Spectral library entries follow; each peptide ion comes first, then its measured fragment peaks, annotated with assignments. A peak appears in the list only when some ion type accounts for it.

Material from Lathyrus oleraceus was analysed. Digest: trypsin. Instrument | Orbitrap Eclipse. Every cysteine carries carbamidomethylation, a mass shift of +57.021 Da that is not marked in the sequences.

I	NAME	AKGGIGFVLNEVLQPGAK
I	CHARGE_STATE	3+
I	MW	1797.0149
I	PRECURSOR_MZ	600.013
Peak	m/z (Th)	Intensity	Annotation
1	120.081	100	b3-H2O++
2	129.102	20	y1-H2O
3	147.113	9	y1
4	372.225	94	y4
5	483.257	16	y5-NH3
6	500.285	9	y5
7	613.367	54	y6
8	631.358	26	b7
9	702.432	8	a8
10	712.433	34	y7
11	730.426	41	b8
12	841.477	19	y8
13	843.509	14	b9
14	938.486	13	y9-NH3
15	955.521	30	y9
16	1086.595	13	b11
Estimated confidence: confident, 98%